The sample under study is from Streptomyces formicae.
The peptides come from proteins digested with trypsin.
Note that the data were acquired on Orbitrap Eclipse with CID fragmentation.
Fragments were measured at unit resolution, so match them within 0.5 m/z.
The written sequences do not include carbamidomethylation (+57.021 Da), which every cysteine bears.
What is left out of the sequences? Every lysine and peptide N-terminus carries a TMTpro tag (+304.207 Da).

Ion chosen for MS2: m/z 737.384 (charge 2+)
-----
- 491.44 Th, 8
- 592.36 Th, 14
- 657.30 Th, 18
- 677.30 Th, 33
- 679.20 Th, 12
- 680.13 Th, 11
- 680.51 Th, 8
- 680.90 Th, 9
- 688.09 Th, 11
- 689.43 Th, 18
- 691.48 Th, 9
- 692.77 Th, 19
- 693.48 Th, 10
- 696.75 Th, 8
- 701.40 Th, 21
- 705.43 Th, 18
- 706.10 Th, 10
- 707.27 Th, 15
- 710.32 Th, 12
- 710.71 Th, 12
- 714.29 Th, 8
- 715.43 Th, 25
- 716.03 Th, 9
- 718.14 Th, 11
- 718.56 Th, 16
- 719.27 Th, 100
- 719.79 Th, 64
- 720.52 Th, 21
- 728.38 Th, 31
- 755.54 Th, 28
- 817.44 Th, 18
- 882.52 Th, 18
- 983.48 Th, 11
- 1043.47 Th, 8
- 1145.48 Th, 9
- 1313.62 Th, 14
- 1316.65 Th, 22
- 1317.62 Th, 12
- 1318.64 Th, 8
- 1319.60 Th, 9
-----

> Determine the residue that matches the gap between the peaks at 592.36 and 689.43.
Between the peaks lies a gap of 97.07, matching proline (P), for which the residue mass is 97.05.

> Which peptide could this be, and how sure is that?
GETPGAPEQQR, firm

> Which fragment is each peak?
y5 at 657.30; y8 at 882.52; y9 at 983.48; b2 at 491.44; b3 at 592.36; b4 at 689.43; b6 at 817.44; b8 at 1043.47

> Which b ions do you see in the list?
b2, b3, b4, b6 and b8.

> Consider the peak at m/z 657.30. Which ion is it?
Ion: y5. m/z: 657.30. Corresponds to the last 5 residues (PEQQR), charge 1+.